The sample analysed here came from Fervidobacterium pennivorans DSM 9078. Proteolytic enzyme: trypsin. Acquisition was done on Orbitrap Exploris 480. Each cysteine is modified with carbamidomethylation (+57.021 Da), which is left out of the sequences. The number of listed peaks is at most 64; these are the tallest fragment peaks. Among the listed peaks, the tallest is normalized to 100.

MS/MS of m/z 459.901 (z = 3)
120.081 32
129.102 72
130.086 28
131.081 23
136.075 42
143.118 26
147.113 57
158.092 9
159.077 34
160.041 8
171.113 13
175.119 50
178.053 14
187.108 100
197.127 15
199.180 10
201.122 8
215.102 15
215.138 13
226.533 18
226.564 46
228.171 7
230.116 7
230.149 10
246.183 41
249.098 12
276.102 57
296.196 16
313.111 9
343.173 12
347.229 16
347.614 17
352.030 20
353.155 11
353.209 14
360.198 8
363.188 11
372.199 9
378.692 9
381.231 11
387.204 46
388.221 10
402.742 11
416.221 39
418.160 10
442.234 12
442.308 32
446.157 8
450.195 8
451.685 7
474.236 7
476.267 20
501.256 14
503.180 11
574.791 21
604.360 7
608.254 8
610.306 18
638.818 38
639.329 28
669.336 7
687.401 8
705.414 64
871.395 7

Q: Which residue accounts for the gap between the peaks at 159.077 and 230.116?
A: Gap: 71.039 | Match: alanine (A) | Residue mass: 71.037

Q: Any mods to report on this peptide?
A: The answer is no.

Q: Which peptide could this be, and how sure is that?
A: TGAFLDQRENAR
Estimated confidence: very high, 99%

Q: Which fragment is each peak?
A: 175.119 = y1 | 360.198 = y3 | 387.204 = y6^2 | 501.256 = y8^2 | 574.791 = y9^2 | 610.306 = y10^2 | 638.818 = y11^2 | 159.077 = b2 | 230.116 = b3 | 158.092 = y1-NH3 | 343.173 = y3-NH3 | 378.692 = y6-NH3^2 | 871.395 = y7-NH3 | 131.081 = a2 | 120.081 = imm. F

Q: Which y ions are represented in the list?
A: y1, y3, y6, y8, y9, y10 and y11.

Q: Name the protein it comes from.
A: SAM-dependent methyltransferase (Ferpe_0868, H9UBT9), residues 199 to 210.

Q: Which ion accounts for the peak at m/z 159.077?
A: Ion: b2. m/z: 159.077. Corresponds to the first 2 residues (TG), charge 1+.